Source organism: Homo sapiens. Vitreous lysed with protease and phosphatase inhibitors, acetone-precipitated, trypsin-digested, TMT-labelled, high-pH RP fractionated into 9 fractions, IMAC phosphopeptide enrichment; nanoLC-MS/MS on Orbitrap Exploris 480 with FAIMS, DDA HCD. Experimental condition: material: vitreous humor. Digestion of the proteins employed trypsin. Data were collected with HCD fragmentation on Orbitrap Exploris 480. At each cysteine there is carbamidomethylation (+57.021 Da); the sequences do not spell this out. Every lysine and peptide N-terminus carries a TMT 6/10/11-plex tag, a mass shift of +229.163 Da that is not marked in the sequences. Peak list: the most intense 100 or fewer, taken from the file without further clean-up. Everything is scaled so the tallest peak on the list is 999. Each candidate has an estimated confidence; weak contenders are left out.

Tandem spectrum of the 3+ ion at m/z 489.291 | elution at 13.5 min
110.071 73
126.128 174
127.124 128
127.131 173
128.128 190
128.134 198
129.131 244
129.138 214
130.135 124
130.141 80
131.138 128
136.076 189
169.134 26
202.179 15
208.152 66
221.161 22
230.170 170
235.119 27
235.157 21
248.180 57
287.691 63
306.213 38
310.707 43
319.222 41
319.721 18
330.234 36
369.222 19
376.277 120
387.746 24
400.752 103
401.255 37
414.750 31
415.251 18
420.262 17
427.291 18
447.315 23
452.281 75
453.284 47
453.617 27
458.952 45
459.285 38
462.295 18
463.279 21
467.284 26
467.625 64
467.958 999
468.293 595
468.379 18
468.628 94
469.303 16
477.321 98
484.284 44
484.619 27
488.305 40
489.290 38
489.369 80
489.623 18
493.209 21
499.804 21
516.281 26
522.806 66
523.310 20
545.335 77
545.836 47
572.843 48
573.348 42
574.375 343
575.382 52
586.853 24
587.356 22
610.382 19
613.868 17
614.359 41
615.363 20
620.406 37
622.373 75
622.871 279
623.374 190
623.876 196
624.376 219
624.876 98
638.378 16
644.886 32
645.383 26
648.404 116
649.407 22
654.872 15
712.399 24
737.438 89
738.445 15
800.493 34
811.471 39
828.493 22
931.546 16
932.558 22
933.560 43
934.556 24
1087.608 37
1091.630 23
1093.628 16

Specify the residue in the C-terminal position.
It is lysine (K).

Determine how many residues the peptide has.
Residue count: 8.

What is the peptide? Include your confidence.
M(ox)RPVYPTK
Chance of being right: 0.99

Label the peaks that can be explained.
parent-CH4SO+++ 467.958
parent-CH4SO+++ isotope 468.293
y3+ 574.375
reporter ion 129.131
reporter ion 129.138
reporter ion 128.134
reporter ion 128.128
Y immonium 136.076
reporter ion 126.128
reporter ion 127.131
whole tag 230.170
reporter ion 131.138
reporter ion 127.124
reporter ion 130.135
y1+ 376.277
y2+ 477.321
parent-CH4SO+++ 2nd isotope 468.628
y4+ 737.438
reporter ion 130.141
y7++ 545.335
y3++ 287.691
y3+ isotope 575.382
y7++ isotope 545.836
y6+ 933.560
parent+++ 489.290
y6++ 467.284
b2-NH3+ 516.281
b4-NH3+ 712.399
y6+ isotope 934.556
b5-CH4SO+ 828.493
y4++ 369.222
parent+++ isotope 489.623
y4+ isotope 738.445